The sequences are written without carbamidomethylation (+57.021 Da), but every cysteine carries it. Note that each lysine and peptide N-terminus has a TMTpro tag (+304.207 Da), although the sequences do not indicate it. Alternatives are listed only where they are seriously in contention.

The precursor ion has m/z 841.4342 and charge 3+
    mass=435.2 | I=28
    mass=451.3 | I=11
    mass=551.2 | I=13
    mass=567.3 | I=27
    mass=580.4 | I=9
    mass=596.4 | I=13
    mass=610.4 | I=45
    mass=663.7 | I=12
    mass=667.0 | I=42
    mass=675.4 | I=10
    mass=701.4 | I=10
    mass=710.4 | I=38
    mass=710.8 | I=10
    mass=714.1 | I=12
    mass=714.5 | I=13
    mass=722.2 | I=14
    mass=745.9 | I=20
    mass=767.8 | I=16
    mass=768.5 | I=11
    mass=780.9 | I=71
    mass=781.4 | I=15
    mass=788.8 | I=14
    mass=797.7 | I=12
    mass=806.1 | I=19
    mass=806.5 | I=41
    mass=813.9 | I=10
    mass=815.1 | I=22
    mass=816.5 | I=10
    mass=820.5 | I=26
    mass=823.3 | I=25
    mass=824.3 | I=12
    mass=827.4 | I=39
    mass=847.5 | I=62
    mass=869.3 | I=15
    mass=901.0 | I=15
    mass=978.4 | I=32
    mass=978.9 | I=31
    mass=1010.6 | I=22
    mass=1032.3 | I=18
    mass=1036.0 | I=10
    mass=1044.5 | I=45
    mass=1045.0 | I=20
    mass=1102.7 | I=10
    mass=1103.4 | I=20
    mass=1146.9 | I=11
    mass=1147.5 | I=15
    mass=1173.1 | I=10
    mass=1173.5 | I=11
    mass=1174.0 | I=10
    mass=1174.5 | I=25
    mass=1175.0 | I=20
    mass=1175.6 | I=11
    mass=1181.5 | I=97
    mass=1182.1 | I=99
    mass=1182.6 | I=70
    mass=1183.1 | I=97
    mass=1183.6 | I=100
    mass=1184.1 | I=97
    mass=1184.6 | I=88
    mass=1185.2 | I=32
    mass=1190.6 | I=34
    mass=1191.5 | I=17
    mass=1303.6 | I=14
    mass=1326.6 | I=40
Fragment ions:
- y3 +MER, 435.2
- y6 +ATD, 722.2
- y7 +F, 869.3
- y8 +Y, 1032.3
- y9 +A, 1103.4
- y10 +S, 1190.6
- y11 +I, 1303.6
- y14++ +KGY, 978.4
- b2 +FD, 567.3
- b5++ +KGY, 610.4
- b6++ +I, 667.0
- b7++ +S, 710.4
- b8++ +A, 745.9
- b9++ +Y, 827.4
- b10++ +F, 901.0
- b13++ +ATD, 1044.5
- b15++ +ME, 1174.5
- y10 isotope, 1191.5
Matches:
#1 FDKGYISAYFATDMER (confident, 99%)
Modifications: only the fixed ones; Chemical formula: C103[13C]14H174N22[15N]4O33S; Calculated mass: 2521.2808 Da; Explained intensity: 26%; Bond coverage: 9 of 15; Observed mass: 2521.281 Da

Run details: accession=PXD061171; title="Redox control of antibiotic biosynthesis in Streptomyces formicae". Sample source (organism): Streptomyces formicae. The sample: material: whole-cell biomass; medium: SFM agar; time: 5 days growth. Digestion protease: trypsin. The fragmentation method was CID, and the measurements were made on Orbitrap Eclipse. The fragment scans are low resolution (about ±0.5 m/z).